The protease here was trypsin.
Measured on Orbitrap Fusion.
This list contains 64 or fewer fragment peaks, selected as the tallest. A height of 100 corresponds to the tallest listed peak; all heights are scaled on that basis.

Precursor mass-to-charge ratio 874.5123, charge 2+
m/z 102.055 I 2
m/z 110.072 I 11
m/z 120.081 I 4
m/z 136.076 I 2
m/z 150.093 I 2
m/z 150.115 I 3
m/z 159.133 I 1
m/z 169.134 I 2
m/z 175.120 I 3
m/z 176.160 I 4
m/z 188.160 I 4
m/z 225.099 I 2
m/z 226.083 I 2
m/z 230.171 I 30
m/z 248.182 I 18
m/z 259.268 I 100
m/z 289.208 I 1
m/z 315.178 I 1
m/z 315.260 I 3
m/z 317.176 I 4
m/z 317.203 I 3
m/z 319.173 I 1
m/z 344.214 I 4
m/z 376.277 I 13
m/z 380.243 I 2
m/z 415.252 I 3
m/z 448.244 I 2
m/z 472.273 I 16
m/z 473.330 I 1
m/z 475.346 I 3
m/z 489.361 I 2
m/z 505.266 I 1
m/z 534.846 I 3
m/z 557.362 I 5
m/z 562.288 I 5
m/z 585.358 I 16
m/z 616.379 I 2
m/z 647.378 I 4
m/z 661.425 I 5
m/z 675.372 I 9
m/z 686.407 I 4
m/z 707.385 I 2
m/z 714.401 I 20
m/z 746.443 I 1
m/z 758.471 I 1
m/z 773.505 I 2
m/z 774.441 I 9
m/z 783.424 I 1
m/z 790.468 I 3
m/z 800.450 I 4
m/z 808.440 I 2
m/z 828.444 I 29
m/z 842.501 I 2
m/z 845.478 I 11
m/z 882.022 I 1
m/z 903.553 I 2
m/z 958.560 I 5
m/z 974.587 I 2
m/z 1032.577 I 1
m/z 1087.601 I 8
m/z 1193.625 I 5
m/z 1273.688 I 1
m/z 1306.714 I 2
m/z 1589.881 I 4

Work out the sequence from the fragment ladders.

A neutral mass of 1747.010 Da follows from the precursor at m/z 874.5123 with charge 2+.

y series, read from the C-terminus, starting from water plus a proton (19.018):
y1 376.277: +357.259 = K(+229.16)
y2 475.346: +99.069 = V
y3 661.425: +186.079 = W
y4 790.468: +129.043 = E
y5 903.553: +113.085 = L/I
y6 974.587: +71.034 = A
Gap between the last y ion and the whole peptide (MH+): 773.43 = a gap of unknown composition

The b series goes from the N-terminus, and its starting value is a proton (1.007):
b1 317.203: +316.196 = S with the terminal +229.16
b2 448.244: +131.041 = M
b3 505.266: +57.022 = G
b4 562.288: +57.022 = G
b5 675.372: +113.084 = L/I
b6 774.441: +99.069 = V
b7 845.478: +71.037 = A
b8 958.560: +113.082 = L/I
b9 1087.601: +129.041 = E
b10 1273.688: +186.087 = W
What is left from the last b ion to MH+ less water: 456.32 = a gap consistent with K(+229.16) + V

The spectrum is assigned to (tmt)-SMGGLVAIEWVK(tmt), calculated mass 1747.011 Da. The ladders do not distinguish L from I.

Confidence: 0.99
Explained peaks:
376.277: y1+
475.346: y2+
661.425: y3+
790.468: y4+
903.553: y5+
974.587: y6+
317.203: b1+
448.244: b2+
505.266: b3+
562.288: b4+
675.372: b5+
774.441: b6+
845.478: b7+
958.560: b8+
1087.601: b9+
1273.688: b10+
585.358: y8-NH3++
289.208: a1+
647.378: a5+
746.443: a6+
102.055: Imm-E
230.171: tag ion